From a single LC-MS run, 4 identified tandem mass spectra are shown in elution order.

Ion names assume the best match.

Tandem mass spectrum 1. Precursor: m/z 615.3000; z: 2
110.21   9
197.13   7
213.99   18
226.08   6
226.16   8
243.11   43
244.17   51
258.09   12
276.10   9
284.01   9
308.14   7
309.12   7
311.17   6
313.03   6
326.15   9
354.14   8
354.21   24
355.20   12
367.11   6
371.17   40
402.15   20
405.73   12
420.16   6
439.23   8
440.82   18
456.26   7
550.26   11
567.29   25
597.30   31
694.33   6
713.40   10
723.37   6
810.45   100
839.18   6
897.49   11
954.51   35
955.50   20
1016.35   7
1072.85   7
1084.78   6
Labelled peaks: 244.17 = y2 +PK; 713.40 = y6; 810.45 = y7 +P; 405.73 = y7(2+); 897.49 = y8 +S; 954.51 = y9 +G; 276.10 = b3 +GSM; 420.16 = b5 +GS; 226.16 = y2-H2O; 354.21 = y3-H2O; 355.20 = y3-NH3; 597.30 = y5-NH3; 258.09 = b3-H2O; 402.15 = b5-H2O; 197.13 = PV internal; 243.11 = NQ internal; 311.17 = PVN internal; 371.17 = NQQ internal; 567.29 = PVNQQ internal
Peptide call: GSMGSPVNQQPK (confidence 90%)
Calculated monoisotopic mass: 1228.5870 Da; Precursor mass error: -1.3 ppm

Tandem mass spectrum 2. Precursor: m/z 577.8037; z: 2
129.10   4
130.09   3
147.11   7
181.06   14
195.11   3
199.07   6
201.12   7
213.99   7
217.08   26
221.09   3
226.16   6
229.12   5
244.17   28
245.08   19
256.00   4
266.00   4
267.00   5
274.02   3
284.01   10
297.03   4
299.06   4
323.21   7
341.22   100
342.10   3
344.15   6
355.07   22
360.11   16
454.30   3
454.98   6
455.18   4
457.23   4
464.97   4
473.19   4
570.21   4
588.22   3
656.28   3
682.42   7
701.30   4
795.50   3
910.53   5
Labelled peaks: 147.11 = y1 +K; 244.17 = y2 +P; 341.22 = y3 +P; 454.30 = y4 +I; 682.42 = y6 +DL; 795.50 = y7 +L; 910.53 = y8 +D; 245.08 = b2 +DE; 360.11 = b3 +D; 473.19 = b4 +L; 588.22 = b5 +D; 701.30 = b6 +L; 129.10 = y1-H2O; 130.09 = y1-NH3; 226.16 = y2-H2O; 323.21 = y3-H2O; 342.10 = b3-H2O; 455.18 = b4-H2O; 570.21 = b5-H2O; 217.08 = a2; 195.11 = PP internal; 201.12 = DL-CO internal; 229.12 = DL internal; 344.15 = DLD internal; 457.23 = DLDL internal
Peptide call: DEDLDLIPPK (confidence 99%)
Calculated monoisotopic mass: 1153.5867 Da; Precursor mass error: +5.3 ppm

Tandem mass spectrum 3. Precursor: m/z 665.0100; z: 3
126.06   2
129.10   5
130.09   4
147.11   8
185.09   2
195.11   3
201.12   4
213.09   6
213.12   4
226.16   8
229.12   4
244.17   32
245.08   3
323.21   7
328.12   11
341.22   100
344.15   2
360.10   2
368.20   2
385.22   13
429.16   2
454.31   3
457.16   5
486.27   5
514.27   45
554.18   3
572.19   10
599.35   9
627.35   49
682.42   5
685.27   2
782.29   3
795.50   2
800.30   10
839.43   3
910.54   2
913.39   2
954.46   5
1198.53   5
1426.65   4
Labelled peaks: 147.11 = y1 +K; 244.17 = y2 +P; 341.22 = y3 +P; 454.31 = y4 +I; 682.42 = y6 +DL; 795.50 = y7 +L; 910.54 = y8 +D; 385.22 = b3 +RLD; 514.27 = b4 +E; 627.35 = b5 +I; 839.43 = b7 +PD; 954.46 = b8 +D; 1198.53 = b10 +ED; 1426.65 = b12 +LD; 129.10 = y1-H2O; 130.09 = y1-NH3; 226.16 = y2-H2O; 323.21 = y3-H2O; 368.20 = b3-NH3; 486.27 = a4; 599.35 = a5; 185.09 = PD-CO internal; 195.11 = PP internal; 201.12 = LD-CO internal; 213.09 = PD internal; 229.12 = LD internal; 245.08 = DE internal; 328.12 = PDD internal; 344.15 = DLD internal; 360.10 = DDE internal; 457.16 = PDDE internal; 572.19 = PDDED internal; 685.27 = PDDEDL internal
Peptide call: RLDEIPDDEDLDLIPPK (confidence 99%)
Calculated monoisotopic mass: 1992.0052 Da; Precursor mass error: +1.5 ppm

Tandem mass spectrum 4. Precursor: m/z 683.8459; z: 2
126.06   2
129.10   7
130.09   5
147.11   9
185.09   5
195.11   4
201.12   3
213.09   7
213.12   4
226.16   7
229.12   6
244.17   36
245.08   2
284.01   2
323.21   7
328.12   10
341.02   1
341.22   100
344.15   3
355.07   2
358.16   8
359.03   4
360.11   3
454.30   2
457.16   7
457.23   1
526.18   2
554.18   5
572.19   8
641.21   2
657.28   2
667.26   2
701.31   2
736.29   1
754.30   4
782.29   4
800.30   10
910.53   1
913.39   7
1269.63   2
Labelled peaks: 147.11 = y1 +K; 244.17 = y2 +P; 341.22 = y3 +P; 454.30 = y4 +I; 910.53 = y8; 1269.63 = y11 +DDE; 213.09 = b2 +PD; 328.12 = b3 +D; 457.16 = b4 +E; 572.19 = b5 +D; 800.30 = b7 +LD; 913.39 = b8 +L; 129.10 = y1-H2O; 130.09 = y1-NH3; 226.16 = y2-H2O; 323.21 = y3-H2O; 554.18 = b5-H2O; 667.26 = b6-H2O; 782.29 = b7-H2O; 185.09 = a2; 195.11 = PP internal; 201.12 = DL-CO internal; 229.12 = DL internal; 245.08 = DE internal; 344.15 = DLD internal; 358.16 = EDL internal; 360.11 = DDE internal
Peptide call: PDDEDLDLIPPK (confidence 99%)
Calculated monoisotopic mass: 1365.6664 Da; Precursor mass error: +7.9 ppm

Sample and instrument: Species of origin: Homo sapiens. Precursors were fragmented using HCD.